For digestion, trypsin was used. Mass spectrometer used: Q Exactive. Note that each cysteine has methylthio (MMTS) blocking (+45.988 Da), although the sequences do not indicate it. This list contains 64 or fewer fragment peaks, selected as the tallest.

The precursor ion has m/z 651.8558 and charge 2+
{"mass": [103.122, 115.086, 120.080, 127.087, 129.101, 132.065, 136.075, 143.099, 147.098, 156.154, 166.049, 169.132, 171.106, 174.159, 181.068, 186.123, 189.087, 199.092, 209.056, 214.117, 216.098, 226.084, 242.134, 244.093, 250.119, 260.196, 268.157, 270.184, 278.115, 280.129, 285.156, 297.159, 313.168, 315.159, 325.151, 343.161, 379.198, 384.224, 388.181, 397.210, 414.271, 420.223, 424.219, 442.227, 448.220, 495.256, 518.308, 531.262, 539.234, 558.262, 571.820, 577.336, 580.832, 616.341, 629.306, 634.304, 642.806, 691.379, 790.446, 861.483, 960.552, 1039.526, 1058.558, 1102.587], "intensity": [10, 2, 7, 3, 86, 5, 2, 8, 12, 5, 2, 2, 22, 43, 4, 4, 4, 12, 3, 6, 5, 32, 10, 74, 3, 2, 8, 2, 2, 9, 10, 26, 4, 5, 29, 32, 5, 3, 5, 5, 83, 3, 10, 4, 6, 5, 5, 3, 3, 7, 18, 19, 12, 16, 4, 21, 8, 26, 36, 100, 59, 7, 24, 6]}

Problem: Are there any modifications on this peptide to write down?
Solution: Modifications to report: none.

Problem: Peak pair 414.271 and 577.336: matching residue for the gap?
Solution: The spacing comes out at 163.065. That corresponds to tyrosine (Y), residue mass 163.063.

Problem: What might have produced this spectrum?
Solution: ENVVAVNYPGLK [99%]

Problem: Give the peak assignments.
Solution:
ion	m/z
y(1)-H2O	129.101
immonium Y	136.075
int NV-CO	186.123
int NV	214.117
a(2)	216.098
b(2)-H2O	226.084
b(2)	244.093
int NY-CO	250.119
y(2)	260.196
int VVA	270.184
int NY	278.115
int AVN	285.156
b(3)-H2O	325.151
b(3)	343.161
int NVVA	384.224
y(4)	414.271
b(4)-H2O	424.219
b(4)	442.227
int AVNY	448.220
b(5)-H2O	495.256
y(5)	577.336
y(6)	691.379
y(7)	790.446
y(8)	861.483
y(9)	960.552

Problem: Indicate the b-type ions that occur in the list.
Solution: b2, b3 and b4.

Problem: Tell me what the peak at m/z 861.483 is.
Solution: Identity of m/z 861.483: y(8) - the last 8 residues (AVNYPGLK), charge 1+.

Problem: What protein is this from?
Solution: Cystathionine gamma-lyase (CYS3, P31373), residues 277 to 288.

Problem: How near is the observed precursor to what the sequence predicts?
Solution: Error -0.7 ppm vs. calculated m/z 651.8563.